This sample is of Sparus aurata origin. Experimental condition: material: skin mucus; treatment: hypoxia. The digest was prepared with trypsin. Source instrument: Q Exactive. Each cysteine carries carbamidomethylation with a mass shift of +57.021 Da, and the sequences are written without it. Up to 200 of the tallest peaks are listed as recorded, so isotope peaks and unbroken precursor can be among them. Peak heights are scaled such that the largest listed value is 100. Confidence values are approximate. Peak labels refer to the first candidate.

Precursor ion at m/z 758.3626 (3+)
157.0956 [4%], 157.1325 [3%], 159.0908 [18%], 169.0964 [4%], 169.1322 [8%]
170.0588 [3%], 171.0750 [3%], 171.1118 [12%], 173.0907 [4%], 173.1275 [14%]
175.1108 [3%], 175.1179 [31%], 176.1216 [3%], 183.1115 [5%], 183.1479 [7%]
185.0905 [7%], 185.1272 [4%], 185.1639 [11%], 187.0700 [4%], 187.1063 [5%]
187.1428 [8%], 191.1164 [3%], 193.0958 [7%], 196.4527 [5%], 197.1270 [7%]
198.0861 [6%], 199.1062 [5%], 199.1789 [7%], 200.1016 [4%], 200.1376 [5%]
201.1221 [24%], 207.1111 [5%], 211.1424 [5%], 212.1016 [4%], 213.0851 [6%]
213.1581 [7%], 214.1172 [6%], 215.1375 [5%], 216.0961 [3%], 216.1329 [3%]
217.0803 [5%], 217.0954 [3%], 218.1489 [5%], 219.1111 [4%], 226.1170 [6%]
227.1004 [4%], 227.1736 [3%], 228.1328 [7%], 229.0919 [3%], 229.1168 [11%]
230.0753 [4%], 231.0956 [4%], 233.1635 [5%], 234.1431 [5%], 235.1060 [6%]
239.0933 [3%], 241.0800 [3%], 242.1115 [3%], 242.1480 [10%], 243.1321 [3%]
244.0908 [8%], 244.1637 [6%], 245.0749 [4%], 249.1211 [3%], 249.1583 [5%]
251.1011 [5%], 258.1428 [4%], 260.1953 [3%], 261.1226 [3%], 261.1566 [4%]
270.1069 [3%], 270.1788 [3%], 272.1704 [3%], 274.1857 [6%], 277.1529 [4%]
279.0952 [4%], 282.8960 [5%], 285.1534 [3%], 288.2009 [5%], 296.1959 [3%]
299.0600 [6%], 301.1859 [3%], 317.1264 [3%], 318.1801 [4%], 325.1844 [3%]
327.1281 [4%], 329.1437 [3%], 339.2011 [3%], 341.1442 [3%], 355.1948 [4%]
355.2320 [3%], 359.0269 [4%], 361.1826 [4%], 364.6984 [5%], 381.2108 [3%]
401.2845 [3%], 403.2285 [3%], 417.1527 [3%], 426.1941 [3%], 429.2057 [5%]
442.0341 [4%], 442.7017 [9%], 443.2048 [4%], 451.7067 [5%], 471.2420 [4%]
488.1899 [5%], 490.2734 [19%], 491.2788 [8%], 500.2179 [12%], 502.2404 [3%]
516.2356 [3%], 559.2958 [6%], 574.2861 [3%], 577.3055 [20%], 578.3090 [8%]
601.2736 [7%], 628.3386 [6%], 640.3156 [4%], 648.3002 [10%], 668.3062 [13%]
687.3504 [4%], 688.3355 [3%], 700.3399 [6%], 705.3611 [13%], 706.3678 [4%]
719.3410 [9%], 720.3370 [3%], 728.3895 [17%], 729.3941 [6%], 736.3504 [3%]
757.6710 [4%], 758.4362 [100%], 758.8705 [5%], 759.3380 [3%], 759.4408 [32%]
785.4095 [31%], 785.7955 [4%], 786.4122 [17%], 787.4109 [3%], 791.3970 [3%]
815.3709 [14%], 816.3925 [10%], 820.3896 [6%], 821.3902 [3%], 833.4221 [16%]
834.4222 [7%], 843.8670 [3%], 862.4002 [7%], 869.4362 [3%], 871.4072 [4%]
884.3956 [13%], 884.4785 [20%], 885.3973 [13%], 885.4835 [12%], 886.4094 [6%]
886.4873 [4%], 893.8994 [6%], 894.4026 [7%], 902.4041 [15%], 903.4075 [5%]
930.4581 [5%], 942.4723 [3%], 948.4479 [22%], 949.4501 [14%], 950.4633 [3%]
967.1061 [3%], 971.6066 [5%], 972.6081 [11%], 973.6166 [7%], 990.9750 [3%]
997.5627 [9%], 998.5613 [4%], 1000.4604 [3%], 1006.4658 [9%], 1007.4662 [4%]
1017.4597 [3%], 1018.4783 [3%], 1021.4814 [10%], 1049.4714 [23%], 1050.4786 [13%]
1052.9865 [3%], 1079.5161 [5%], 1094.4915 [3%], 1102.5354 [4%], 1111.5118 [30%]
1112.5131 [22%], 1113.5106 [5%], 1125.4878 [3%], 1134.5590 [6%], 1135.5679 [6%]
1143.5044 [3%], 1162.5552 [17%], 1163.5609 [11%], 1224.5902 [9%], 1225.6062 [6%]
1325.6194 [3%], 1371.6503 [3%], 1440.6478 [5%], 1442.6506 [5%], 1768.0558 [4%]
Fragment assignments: y1 = 175.1179, y4 = 490.2734, y5 = 577.3055, y6 = 705.3611, y7 = 833.4221, y8 = 948.4479, y9 = 1111.5118, y10 = 1224.5902, y11 = 1371.6503, b4 = 500.2179, b6 = 668.3062, b7 = 815.3709, b8 = 902.4041, b8²⁺ = 451.7067, b9 = 1049.4714, b10 = 1162.5552, b11 = 1325.6194, b12 = 1440.6478, y5-H2O = 559.2958, y6-H2O = 687.3504, y6-NH3 = 688.3355, y7-NH3 = 816.3925, y9-NH3 = 1094.4915, b8-H2O = 884.3956, b8-H2O²⁺ = 442.7017, b9-H2O²⁺ = 516.2356, a6 = 640.3156, a9 = 1021.4814, a10 = 1134.5590, internal-DNP = 327.1281, y1 13C = 176.1216, b8-H2O²⁺ 13C = 443.2048, y4 13C = 491.2788, y5 13C = 578.3090, y6 13C = 706.3678, y7 13C = 834.4222, b8-H2O 13C = 885.3973, b8 13C = 903.4075, y8 13C = 949.4501, b9 13C = 1050.4786, y9 13C = 1112.5131, y9 13C2 = 1113.5106, a10 13C = 1135.5679, b10 13C = 1163.5609
Assignment: NRDNPAFSFLYDQQSPAFR
Reliability: 0.99
Modifications: none
Theoretical neutral mass: 2272.0661 Da
Explained intensity: 33%
Backbone bonds with an ion: 12 of 18
Source protein: SURP and G-patch domain containing 1 (SUGP1, A0A671WWN5)
Protein positions: 291-309
Measured neutral mass: 2272.066 Da
Residues whose order the peaks leave open: N1-N4, P5-A6, P16-F18
Likely also present: AGCQAIVDTGTSLIVGPVEEVR (3+), giving y2 = 274.1857, y3 = 403.2285, b4 = 417.1527, b5 = 488.1899, b6 = 601.2736, b7 = 700.3399, y6 = 728.3895, y7 = 785.4095, y8 = 884.4785, y9 = 997.5627